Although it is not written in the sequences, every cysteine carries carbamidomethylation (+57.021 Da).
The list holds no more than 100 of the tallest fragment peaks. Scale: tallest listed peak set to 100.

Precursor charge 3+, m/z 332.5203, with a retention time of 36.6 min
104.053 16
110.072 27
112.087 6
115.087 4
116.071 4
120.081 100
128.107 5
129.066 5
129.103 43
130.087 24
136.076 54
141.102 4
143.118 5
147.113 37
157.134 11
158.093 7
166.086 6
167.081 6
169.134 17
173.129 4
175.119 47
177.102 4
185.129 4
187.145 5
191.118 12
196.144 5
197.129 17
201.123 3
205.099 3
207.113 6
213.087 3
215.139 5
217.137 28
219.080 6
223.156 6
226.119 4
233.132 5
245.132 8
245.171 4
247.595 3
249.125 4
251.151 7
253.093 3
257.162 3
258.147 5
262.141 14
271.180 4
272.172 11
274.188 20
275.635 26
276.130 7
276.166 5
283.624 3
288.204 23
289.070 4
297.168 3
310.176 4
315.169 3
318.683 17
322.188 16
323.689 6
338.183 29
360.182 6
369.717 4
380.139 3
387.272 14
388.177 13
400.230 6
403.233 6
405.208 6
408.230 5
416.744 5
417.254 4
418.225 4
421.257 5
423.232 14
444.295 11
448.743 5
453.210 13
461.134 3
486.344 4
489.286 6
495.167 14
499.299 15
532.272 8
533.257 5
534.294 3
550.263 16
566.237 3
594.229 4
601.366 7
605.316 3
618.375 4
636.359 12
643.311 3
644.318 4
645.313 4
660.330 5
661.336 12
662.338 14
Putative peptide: VM(+15.99)IHVQPR (prob. 98%)
Mods: oxidation on M2
Elemental formula: C43H74N14O11S
Calculated monoisotopic mass: 994.5382 Da
Share of listed intensity explained: 17%
Bonds covered: 6 of 7
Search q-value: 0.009
Order not shown by the fragments: M2-I3
Ions assigned: imm. M 104.053, imm. H 110.072, imm. R-17 112.087, y1-17 158.093, y1 175.119, y2 272.172, y5^2+ 318.683, y3 400.230, y7-64^2+ 416.744, y7^2+ 448.743, y4 499.299, y5 636.359

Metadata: Species: Bombyx mori. Sample details: material: whole animal; time: pupa, day 3 post-pupation; stage: pupa. enzyme=trypsin. The peptide ions were fragmented by HCD; the mass spectrometer was Orbitrap Exploris 480.